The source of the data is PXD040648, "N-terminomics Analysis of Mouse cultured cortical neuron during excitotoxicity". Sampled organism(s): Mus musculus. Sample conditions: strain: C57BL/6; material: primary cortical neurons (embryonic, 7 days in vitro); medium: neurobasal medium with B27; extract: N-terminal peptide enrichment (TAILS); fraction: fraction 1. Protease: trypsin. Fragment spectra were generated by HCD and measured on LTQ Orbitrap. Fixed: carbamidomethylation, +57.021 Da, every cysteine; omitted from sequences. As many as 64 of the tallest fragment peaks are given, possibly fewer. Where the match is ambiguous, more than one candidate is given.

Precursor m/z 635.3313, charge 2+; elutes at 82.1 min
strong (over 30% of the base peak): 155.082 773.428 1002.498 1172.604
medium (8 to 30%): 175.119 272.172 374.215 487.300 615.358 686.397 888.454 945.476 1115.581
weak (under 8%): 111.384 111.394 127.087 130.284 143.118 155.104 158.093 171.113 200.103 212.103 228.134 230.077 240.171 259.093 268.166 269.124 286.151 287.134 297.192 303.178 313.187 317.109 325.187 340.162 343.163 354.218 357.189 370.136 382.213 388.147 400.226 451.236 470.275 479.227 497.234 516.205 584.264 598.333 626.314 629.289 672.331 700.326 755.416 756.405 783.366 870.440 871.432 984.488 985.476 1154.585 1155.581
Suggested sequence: PGIGGDSAQLAQR (confidence 99%)
Modified residues: none
Monoisotopic mass: 1268.6473 Da
Precursor error: +0.6 ppm
Backbone bonds with an ion: 12 of 12
From protein: Syntaxin-7 (Stx7, O70439)
Location: 5-17
Order taken from the database: none
Fragment annotation:
m/z 127.087: a(2)
m/z 143.118: internal-GI-28
m/z 155.082: b(2)
m/z 158.093: y(1)-17
m/z 171.113: internal-GI
m/z 175.119: y(1)
m/z 200.103: internal-AQ
m/z 228.134: internal-GIG
m/z 230.077: internal-GGD
m/z 240.171: a(3)
m/z 268.166: b(3)
m/z 269.124: internal-SAQ-18
m/z 286.151: y(2)-17
m/z 287.134: internal-SAQ
m/z 297.192: a(4)
m/z 303.178: y(2)
m/z 313.187: internal-AQL
m/z 317.109: internal-GGDS
m/z 325.187: b(4)
m/z 343.163: internal-IGGD
m/z 357.189: y(3)-17
m/z 374.215: y(3)
m/z 382.213: b(5)
m/z 470.275: y(4)-17
m/z 479.227: b(6)-18
m/z 487.300: y(4)
m/z 497.234: b(6)
m/z 584.264: b(7)
m/z 598.333: y(5)-17
m/z 615.358: y(5)
m/z 686.397: y(6)
m/z 755.416: y(7)-18
m/z 756.405: y(7)-17
m/z 773.428: y(7)
m/z 783.366: b(9)
m/z 870.440: y(8)-18
m/z 871.432: y(8)-17
m/z 888.454: y(8)
m/z 945.476: y(9)
m/z 984.488: y(10)-18
m/z 985.476: y(10)-17
m/z 1002.498: y(10)
m/z 1115.581: y(11)
m/z 1154.585: y(12)-18
m/z 1155.581: y(12)-17
m/z 1172.604: y(12)